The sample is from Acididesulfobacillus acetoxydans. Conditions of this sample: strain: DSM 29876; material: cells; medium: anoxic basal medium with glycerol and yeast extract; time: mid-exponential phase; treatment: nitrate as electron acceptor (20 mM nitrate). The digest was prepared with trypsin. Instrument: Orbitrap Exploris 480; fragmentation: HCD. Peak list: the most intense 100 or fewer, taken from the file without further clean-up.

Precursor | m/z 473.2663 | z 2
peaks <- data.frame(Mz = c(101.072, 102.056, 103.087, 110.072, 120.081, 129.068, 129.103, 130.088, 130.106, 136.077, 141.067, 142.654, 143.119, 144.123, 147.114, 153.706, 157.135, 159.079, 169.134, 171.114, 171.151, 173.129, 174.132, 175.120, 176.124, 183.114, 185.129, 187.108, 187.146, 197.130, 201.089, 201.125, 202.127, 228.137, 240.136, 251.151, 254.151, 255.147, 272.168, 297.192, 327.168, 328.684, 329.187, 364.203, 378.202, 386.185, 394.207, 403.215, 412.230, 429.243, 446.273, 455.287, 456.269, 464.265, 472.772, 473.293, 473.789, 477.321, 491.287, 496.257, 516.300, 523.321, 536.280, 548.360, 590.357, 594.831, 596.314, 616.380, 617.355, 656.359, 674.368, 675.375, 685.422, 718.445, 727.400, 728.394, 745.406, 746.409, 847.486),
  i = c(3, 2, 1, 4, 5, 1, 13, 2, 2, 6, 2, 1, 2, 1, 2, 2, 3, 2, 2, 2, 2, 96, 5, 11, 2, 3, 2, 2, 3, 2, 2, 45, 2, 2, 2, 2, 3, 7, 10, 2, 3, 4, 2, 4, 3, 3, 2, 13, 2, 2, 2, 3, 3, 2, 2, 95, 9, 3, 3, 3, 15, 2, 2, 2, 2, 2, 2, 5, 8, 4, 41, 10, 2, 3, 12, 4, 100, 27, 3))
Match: SLAGTIMPR, probability 0.99
Share of listed intensity explained: 64%
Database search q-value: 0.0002
Protein match: Glycosyltransferase RgtA/B/C/D-like domain-containing protein (DEACI_0191, A0A8S0Y1K5)
Residues: 116-124
Protein's organism: Acididesulfobacillus acetoxydans
Precursor neutral mass: 944.518 Da
Peaks accounted for: 101.072 = internal AG-CO | 129.068 = internal AG | 141.067 = internal GT-H2O | 157.135 = internal LA-CO | 159.079 = internal GT | 173.129 = a2 | 174.132 = a2 13C | 175.120 = y1 | 176.124 = y1 13C | 183.114 = b2-H2O | 185.129 = internal LA | 201.125 = b2 | 202.127 = b2 13C | 254.151 = b3-H2O | 255.147 = y2-NH3 | 328.684 = y6-H2O²⁺ | 329.187 = y6-H2O²⁺ 13C | 364.203 = y7-H2O²⁺ | 386.185 = y3-NH3 | 403.215 = y3 | 464.265 = precursor-H2O²⁺ | 516.300 = y4 | 617.355 = y5 | 656.359 = y6-H2O | 674.368 = y6 | 675.375 = y6 13C | 727.400 = y7-H2O | 745.406 = y7 | 746.409 = y7 13C
Probable second peptide in the scan: EGSVVVEKVLSSGK, 3+, precursor 473.27. Ions: 147.114 = y1 | 378.202 = y4 | 491.287 = y5 | 590.357 = y6 | 718.445 = y7